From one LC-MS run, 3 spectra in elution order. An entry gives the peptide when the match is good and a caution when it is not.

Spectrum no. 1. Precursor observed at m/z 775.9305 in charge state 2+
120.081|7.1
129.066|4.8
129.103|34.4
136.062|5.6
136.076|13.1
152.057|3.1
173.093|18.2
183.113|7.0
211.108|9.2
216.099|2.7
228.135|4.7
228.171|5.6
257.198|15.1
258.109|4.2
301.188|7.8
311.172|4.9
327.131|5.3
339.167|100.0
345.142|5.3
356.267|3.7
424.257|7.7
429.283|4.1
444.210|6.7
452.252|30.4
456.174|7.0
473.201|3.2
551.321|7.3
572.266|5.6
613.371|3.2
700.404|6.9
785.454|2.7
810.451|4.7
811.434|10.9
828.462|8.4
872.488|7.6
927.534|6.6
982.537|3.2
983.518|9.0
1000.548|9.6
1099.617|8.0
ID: (-17.03)-QVQLVQSGAEVKKPG
Match confidence: 99%
Explained peaks:
- int(GA), 129.066
- y2+, 173.093
- a2+, 183.113
- b2+, 211.108
- int(QS), 216.099
- int(VQ), 228.135
- int(VK), 228.171
- int(KK), 257.198
- int(GAE), 258.109
- y3+, 301.188
- a3+, 311.172
- b3+, 339.167
- int(SGAE), 345.142
- int(VKK), 356.267
- a4+, 424.257
- y4+, 429.283
- b4+, 452.252
- b5+, 551.321
- y8+, 785.454
- y9+, 872.488
- y10-H2O+, 982.537
- y10-NH3+, 983.518
- y10+, 1000.548
- y11+, 1099.617

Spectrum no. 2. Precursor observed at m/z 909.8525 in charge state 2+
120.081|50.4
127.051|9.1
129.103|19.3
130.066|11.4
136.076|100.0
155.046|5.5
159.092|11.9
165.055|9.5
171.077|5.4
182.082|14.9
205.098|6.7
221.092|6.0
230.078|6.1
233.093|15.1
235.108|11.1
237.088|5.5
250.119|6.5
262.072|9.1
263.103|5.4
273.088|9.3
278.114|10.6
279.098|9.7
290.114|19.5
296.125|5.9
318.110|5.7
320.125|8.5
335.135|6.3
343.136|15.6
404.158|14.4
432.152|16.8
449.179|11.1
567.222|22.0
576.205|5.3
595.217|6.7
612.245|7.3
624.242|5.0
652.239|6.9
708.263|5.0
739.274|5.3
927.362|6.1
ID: YGGGNYGSGNYNDFGNY
Match confidence: 99%
Explained peaks:
- imm F, 120.081
- imm Y, 136.076
- y1+, 182.082
- int(FG), 205.098
- b2+, 221.092
- int(ND), 230.078
- int(DF-CO), 235.108
- a3+, 250.119
- int(DF), 263.103
- b3+, 278.114
- y2-NH3+, 279.098
- y2+, 296.125
- int(DFG), 320.125
- b4+, 335.135
- b5-NH3+, 432.152
- b5+, 449.179
- b6-NH3+, 595.217
- b6+, 612.245
- b7-NH3+, 652.239
- b8-NH3+, 739.274
- b10+, 927.362

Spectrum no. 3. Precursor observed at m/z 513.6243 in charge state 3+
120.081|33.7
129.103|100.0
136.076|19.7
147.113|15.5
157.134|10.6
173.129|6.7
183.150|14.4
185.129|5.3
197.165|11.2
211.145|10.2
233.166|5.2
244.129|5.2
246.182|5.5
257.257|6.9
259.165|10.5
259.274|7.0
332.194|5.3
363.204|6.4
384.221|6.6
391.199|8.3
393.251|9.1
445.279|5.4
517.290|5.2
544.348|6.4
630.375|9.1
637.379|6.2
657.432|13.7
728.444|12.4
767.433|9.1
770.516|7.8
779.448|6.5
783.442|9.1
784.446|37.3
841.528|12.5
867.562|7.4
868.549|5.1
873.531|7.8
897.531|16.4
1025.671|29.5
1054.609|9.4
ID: EEILFKERAKLY
Match confidence: 35%
Explained peaks:
- imm F, 120.081
- imm Y, 136.076
- y6+, 779.448
- y8+, 1054.609

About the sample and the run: The sample was taken from Homo sapiens. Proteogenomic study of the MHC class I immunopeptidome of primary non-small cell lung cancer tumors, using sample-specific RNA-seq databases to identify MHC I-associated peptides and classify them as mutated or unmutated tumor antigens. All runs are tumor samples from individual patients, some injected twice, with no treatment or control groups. Recorded for this sample: material: lung tumor tissue; clinical group: non-small cell lung carcinoma; extract: MHC class I immunoprecipitation (W6/32), eluted peptides. The workflow contained no protease digestion step. Acquisition instrument: orbitrap.